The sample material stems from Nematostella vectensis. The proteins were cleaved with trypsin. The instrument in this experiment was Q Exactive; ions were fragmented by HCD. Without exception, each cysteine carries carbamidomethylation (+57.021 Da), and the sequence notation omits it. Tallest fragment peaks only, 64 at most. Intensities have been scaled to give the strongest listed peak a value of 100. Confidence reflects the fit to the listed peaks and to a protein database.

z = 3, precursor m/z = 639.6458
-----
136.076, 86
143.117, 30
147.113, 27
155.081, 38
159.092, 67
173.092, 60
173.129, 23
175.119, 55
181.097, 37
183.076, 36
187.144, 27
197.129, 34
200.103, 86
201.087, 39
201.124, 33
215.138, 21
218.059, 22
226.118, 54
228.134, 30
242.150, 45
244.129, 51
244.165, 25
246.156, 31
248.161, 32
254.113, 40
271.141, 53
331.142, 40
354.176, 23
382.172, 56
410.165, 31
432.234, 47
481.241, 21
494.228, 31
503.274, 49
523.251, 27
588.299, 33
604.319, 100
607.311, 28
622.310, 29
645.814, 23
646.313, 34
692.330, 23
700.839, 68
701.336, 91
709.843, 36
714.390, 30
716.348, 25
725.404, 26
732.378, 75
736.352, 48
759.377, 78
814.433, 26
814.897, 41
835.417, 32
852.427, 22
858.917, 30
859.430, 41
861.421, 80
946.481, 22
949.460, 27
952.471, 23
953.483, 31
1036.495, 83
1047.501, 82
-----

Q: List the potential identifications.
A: EAAQVQDKWEQTAWAR, probability 99%

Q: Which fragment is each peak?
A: 159.092 = immonium W; 173.092 = a2; 175.119 = y1; 183.076 = b2-H2O; 200.103 = int AQ; 201.087 = b2; 228.134 = int QV; 244.129 = a3; 246.156 = y2; 254.113 = b3-H2O; 271.141 = int AAQ; 382.172 = b4-H2O; 432.234 = y3; 481.241 = b5-H2O; 503.274 = y4; 588.299 = y9++; 604.319 = y5; 645.814 = y10++; 646.313 = y10++ M+1; 700.839 = y11-H2O++; 701.336 = y11-NH3++; 709.843 = y11++; 732.378 = y6; 759.377 = y12++; 814.897 = y13-NH3++; 852.427 = b8-H2O; 861.421 = y7; 1047.501 = y8

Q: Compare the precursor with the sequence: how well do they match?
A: With a calculated m/z of 639.6465, the error comes to -1.1 ppm.

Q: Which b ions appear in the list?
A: b2.